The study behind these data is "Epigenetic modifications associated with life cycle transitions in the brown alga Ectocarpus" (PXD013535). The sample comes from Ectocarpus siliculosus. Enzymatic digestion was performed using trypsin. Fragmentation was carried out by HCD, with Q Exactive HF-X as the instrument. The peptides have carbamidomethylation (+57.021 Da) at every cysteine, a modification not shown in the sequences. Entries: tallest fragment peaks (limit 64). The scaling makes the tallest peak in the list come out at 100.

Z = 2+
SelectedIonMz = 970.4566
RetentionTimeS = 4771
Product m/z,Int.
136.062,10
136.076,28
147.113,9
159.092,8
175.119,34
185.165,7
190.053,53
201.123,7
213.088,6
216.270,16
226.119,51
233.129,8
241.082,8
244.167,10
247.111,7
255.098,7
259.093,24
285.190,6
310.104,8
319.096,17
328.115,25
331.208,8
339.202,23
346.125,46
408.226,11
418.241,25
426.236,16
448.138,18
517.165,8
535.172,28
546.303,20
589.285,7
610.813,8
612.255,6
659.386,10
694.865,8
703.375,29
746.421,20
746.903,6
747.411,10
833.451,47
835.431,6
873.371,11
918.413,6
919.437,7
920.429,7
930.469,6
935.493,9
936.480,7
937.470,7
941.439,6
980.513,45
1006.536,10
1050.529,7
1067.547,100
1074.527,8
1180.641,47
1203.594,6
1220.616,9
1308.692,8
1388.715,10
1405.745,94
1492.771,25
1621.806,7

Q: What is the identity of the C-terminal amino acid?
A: Arginine [R].

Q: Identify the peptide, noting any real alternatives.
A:
- (ac)-M(ox)EESPQLSFSSLQSGVR, probability 99%

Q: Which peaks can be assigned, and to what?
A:
y(10): 1067.547
y(13): 1405.745
b(1): 190.053
PQ internal: 226.119
y(8): 833.451
y(11): 1180.641
EES internal: 346.125
y(9): 980.513
y(1): 175.119
y(13)^2: 703.375
b(4): 535.172
EES-H2O internal: 328.115
y(14): 1492.771
y(4): 418.241
EE internal: 259.093
PQL internal: 339.202
y(5): 546.303
y(7): 746.421
b(3): 448.138
b(2): 319.096
SPQL internal: 426.236
b(7): 873.371
y(8)-H2O^2: 408.226
y(6): 659.386
y(13)-NH3: 1388.715
y(14)^2 13C: 747.411
y(3): 331.208
EE-H2O internal: 241.082
y(12): 1308.692
b(4)-H2O: 517.165
y(13)-NH3^2: 694.865
b(2)-CH4SO: 255.098
y(15): 1621.806
LS internal: 201.123
y(10)-NH3: 1050.529
y(14)^2: 746.903

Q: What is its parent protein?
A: Similar to Dynein light chain Tctex-type 1 (Esi_0000_0312, D8LB87), residues 1 to 17.